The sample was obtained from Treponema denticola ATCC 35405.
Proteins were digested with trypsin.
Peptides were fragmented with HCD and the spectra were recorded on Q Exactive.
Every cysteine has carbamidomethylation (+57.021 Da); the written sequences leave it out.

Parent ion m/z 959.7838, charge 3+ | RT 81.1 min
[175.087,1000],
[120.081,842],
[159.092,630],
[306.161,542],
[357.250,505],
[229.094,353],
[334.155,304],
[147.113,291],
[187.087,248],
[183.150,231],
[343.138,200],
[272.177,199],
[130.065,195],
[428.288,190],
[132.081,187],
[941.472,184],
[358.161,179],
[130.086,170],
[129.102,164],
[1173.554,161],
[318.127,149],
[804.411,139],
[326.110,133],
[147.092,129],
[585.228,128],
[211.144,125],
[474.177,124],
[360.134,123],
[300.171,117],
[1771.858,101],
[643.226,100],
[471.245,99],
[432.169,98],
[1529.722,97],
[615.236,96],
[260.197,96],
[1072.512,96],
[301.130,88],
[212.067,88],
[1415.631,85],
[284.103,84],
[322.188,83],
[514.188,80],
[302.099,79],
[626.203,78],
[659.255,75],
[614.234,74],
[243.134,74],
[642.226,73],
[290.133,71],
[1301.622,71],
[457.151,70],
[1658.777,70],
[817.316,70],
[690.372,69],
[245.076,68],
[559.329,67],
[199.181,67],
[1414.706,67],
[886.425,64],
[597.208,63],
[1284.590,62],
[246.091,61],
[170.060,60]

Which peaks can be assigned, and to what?
  147.113 y1 +K
  260.197 y2 +I
  357.250 y3 +P
  428.288 y4 +A
  559.329 y5 +M
  690.372 y6 +M
  804.411 y7 +N
  941.472 y8 +H
  471.245 y8²⁺
  1072.512 y9 +M
  1173.554 y10 +T
  1301.622 y11 +Q
  1414.706 y12 +L
  1529.722 y13 +D
  1658.777 y14 +E
  1771.858 y15 +L
  886.425 y15²⁺
  334.155 b2 +FW
  129.102 y1-H2O
  130.086 y1-NH3
  1284.590 y11-NH3
  659.255 b5-NH3
  306.161 a2
  183.150 int(PI-CO)
  211.144 int(PI)
  229.094 int(NN)
  243.134 int(LE)
  245.076 int(ED)
  246.091 int(NM)
  272.177 int(WI-CO)
  290.133 int(MW-CO)
  300.171 int(WI)
  301.130 int(WN)
  318.127 int(MW)
  343.138 int(NNN)
  358.161 int(LED)
  360.134 int(NNM)
  432.169 int(NMW)
  474.177 int(NNNM)
  514.188 int(MHNM)
  120.081 Imm-F
  159.092 Imm-W

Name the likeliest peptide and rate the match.
FWNNNMWILEDLQTMHNMMAPIK 99%